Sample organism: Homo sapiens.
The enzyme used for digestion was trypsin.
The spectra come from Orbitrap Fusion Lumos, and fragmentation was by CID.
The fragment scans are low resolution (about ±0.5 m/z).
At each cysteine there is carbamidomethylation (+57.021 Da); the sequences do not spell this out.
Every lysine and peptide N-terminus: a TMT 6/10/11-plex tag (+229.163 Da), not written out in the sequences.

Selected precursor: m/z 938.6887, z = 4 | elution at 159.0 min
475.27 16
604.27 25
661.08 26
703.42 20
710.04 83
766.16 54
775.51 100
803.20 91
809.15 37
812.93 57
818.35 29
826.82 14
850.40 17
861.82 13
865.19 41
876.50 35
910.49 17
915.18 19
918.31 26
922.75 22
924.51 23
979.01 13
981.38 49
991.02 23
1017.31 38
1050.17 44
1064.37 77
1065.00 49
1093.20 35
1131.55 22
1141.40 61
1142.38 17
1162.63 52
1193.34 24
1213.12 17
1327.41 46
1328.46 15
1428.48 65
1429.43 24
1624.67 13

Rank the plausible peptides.
SMLLNYQHHWIVDNM[Oxidation]PVTWCYDVEDGQR (confidence 98%)

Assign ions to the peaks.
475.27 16 y4
604.27 25 y5
661.08 26 b14^3
703.42 20 y6
710.04 83 b15^3
766.16 54 ?
775.51 100 b17^3
803.20 91 ?
809.15 37 b18^3
812.93 57 y13^2
818.35 29 y7
826.82 14 b11^2
850.40 17 ?
861.82 13 ?
865.19 41 ?
876.50 35 b12^2
910.49 17 ?
915.18 19 ?
918.31 26 ?
922.75 22 ?
924.51 23 b20^3
979.01 13 b21^3
981.38 49 y8
991.02 23 b14^2
1017.31 38 b22^3
1050.17 44 b23^3 or y17^2
1064.37 77 ?
1065.00 49 b15^2
1093.20 35 b24^3
1131.55 22 b25^3
1141.40 61 y9
1142.38 17 y9 M+1
1162.63 52 b17^2
1193.34 24 b27^3
1213.12 17 b18^2
1327.41 46 y10
1328.46 15 y10 M+1
1428.48 65 y11
1429.43 24 y11 M+1
1624.67 13 y13